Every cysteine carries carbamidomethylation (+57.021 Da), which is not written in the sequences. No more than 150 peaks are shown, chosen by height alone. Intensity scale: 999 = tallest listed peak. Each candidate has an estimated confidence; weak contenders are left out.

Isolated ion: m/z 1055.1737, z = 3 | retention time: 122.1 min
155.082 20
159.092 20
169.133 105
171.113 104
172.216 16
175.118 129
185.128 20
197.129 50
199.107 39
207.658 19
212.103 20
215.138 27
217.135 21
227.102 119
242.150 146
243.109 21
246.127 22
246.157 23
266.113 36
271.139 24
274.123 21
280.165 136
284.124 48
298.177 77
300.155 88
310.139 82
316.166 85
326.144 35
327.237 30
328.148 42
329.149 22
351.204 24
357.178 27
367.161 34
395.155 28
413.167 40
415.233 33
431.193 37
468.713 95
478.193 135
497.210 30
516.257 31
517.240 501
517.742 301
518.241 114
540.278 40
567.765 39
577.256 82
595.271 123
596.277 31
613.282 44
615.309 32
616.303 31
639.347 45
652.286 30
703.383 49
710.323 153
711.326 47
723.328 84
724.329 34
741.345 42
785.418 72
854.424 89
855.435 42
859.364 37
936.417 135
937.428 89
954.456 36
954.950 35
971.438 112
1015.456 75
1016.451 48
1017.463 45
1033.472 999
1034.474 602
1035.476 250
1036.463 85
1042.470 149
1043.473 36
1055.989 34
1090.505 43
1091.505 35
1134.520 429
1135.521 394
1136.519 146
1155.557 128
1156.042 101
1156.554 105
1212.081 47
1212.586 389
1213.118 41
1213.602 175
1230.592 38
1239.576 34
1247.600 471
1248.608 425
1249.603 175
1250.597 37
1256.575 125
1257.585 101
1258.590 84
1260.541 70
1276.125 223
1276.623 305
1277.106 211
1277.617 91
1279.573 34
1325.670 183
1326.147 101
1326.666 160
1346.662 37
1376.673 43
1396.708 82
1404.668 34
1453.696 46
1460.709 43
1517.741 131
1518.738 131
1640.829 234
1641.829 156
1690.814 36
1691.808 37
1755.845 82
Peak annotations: no assignments
Assignment: no confident match

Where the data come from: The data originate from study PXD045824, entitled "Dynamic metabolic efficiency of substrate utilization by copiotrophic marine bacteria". Species in the dataset: Alteromonas macleodii and Ruegeria pomeroyi DSS-3. Sample details: strain: DSS-3; material: cells; medium: acetate. Proteins were digested with trypsin. Data were collected on Orbitrap Fusion.